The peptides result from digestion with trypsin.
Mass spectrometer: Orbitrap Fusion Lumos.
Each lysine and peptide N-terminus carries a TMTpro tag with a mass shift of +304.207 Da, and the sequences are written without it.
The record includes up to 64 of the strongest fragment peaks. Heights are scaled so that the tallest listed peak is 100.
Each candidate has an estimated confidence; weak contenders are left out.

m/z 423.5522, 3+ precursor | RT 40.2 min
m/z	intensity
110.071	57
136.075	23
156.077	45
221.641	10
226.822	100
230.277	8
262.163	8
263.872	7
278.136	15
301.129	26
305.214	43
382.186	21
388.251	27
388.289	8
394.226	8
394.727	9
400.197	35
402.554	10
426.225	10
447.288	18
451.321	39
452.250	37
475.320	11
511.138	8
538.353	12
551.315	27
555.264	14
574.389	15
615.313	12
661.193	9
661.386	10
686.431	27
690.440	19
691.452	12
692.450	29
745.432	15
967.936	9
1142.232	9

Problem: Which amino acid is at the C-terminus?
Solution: H = histidine.

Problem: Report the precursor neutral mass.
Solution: A neutral mass of 1267.635 Da follows from (m/z − 1.00728) × 3.

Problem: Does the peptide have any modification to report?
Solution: Yes. Modification list: oxidation on M1.

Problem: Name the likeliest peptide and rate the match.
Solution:
- M[Oxidation]YVHYVH | 98%

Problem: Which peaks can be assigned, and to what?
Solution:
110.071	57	Imm-H
136.075	23	Imm-Y
156.077	45	y1
221.641	10	?
226.822	100	?
230.277	8	?
262.163	8	?
263.872	7	?
278.136	15	y4 2+
301.129	26	?
305.214	43	whole tag
382.186	21	?
388.251	27	?
388.289	8	?
394.226	8	?
394.727	9	?
400.197	35	y3-H2O
402.554	10	?
426.225	10	b4 2+
447.288	18	?
451.321	39	?
452.250	37	b1
475.320	11	?
511.138	8	?
538.353	12	?
551.315	27	b2-CH4SO
555.264	14	y4
574.389	15	?
615.313	12	b2
661.193	9	?
661.386	10	?
686.431	27	?
690.440	19	?
691.452	12	?
692.450	29	?
745.432	15	?
967.936	9	?
1142.232	9	?

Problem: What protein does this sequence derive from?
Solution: SAM-dependent methyltransferase (Bd3292, Q6MI77), residues 428 to 434.